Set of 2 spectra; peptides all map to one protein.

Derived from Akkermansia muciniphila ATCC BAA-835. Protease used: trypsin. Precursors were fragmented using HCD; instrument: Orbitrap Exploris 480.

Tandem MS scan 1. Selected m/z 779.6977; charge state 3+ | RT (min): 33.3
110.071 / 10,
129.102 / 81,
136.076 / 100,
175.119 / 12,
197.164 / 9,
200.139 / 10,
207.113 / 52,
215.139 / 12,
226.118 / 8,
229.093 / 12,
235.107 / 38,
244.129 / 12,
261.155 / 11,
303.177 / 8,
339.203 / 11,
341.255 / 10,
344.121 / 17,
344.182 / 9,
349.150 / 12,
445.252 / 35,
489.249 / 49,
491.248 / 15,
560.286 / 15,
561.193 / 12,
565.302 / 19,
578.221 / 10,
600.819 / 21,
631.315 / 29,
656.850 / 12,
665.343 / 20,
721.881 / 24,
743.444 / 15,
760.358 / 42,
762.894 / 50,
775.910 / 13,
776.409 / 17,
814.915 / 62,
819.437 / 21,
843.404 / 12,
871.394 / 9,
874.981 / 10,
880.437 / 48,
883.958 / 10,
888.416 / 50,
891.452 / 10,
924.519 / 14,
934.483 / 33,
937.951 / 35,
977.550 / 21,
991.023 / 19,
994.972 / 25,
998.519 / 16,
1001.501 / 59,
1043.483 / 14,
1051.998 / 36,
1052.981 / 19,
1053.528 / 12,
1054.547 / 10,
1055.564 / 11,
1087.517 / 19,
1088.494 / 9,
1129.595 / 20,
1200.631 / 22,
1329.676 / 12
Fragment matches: 175.119 = y1, 303.177 = y3, 445.252 = y5, 631.315 = y7, 760.358 = y8, 888.416 = y9, 1001.501 = y10, 1129.595 = y11, 565.302 = y11(2+), 1200.631 = y12, 600.819 = y12(2+), 1329.676 = y13, 665.343 = y13(2+), 721.881 = y14(2+), 814.915 = y16(2+), 880.437 = y17(2+), 937.951 = y18(2+), 994.972 = y19(2+), 1051.998 = y20(2+), 1087.517 = y21(2+), 235.107 = b2, 349.150 = b3, 578.221 = b5, 871.394 = y9-NH3, 1043.483 = y20-NH3(2+), 561.193 = b5-NH3, 207.113 = a2, 200.139 = int. AK, 229.093 = int. NN, 344.121 = int. NND, 136.076 = Imm-Y
Sequence: YANNDMADLEAKLQEADAAGAR
Confidence: firm, 99%

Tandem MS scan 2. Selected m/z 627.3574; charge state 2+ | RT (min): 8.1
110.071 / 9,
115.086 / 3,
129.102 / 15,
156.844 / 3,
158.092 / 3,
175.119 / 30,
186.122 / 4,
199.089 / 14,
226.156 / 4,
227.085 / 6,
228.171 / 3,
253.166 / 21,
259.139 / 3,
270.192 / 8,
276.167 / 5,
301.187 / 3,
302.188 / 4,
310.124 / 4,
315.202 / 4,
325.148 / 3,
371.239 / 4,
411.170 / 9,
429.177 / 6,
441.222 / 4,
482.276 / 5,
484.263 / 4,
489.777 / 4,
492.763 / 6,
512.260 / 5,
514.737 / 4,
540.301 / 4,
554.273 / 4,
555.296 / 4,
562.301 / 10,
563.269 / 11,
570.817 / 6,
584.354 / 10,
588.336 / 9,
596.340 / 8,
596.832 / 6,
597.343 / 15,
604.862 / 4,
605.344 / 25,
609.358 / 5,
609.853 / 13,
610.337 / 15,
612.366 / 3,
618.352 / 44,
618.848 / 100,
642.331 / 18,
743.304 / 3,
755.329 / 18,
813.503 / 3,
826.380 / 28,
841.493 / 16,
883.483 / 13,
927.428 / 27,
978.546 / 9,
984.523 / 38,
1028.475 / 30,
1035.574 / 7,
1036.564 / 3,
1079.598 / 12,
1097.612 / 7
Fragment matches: 175.119 = y1, 276.167 = y2, 484.263 = y4, 555.296 = y5, 642.331 = y6, 883.483 = y8, 984.523 = y9, 492.763 = y9(2+), 570.817 = y10(2+), 270.192 = b2, 371.239 = b3, 841.493 = b8, 978.546 = b9, 489.777 = b9(2+), 1079.598 = b10, 540.301 = b10(2+), 158.092 = y1-NH3, 259.139 = y2-NH3, 562.301 = y10-NH3(2+), 253.166 = b2-NH3, 482.276 = b4-NH3, 618.352 = precursor-H2O(2+), 618.848 = precursor-NH3(2+), 110.071 = Imm-H
Sequence: IRTQISAAHTR
Confidence: firm, 99%

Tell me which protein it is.
2-amino-3-ketobutyrate coenzyme A ligase (kbl, B2ULD3).

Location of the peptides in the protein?
YANNDMADLEAKLQEADAAGAR (154-175), IRTQISAAHTR (368-378).

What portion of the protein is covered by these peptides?
They account for 33 of the protein's 399 residues (8%).